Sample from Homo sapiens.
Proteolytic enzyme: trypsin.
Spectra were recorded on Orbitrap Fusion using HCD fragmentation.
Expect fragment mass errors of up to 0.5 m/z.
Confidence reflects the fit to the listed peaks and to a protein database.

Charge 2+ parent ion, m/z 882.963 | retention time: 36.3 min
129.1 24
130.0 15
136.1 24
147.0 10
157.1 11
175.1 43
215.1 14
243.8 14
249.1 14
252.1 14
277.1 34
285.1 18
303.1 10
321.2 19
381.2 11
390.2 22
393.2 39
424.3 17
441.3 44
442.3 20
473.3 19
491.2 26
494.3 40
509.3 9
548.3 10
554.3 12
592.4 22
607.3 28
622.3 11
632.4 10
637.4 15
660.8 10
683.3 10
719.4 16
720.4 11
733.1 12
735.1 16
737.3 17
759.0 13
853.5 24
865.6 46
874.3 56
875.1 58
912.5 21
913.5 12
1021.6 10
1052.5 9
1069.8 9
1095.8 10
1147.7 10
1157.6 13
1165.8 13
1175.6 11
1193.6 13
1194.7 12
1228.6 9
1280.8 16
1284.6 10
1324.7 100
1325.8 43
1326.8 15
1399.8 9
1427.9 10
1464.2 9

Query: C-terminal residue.
Arginine, written R.

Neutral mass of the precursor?
With 1.00728 as the proton mass, (m/z − 1.00728) × 2 = 1763.911 Da.

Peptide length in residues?
Number of residues: 14.

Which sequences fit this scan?
FHRPVSEQIVSFYR [almost certain, 99%]

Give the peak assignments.
| m/z | ion |
|---|---|
| 175.1 | y1 |
| 912.5 | y7 |
| 1324.7 | y11 |
| 285.1 | b2 |
| 441.3 | b3 |
| 637.4 | b5 |
| 853.5 | b7 |
| 491.2 | b8^2 |
| 1193.6 | b10 |
| 1280.8 | b11 |
| 1427.9 | b12 |
| 157.1 | y1-H2O |
| 321.2 | y2-NH3 |
| 554.3 | y4-H2O |
| 424.3 | b3-NH3 |
| 1175.6 | b10-H2O |
| 874.3 | precursor-H2O^2 |
| 136.1 | Y immonium |
| 913.5 | y7 isotope |
| 1194.7 | b10 isotope |
| 1325.8 | y11 isotope |

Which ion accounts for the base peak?
At m/z 1324.7 the ion is y11, which denotes the last 11 residues (PVSEQIVSFYR), charge 1+.

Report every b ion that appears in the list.
b2, b3, b5, b7, b8, b10, b11 and b12.

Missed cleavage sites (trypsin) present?
No.

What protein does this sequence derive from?
Dedicator of cytokinesis protein 1 (DOCK1, Q14185), residues 1417 to 1430.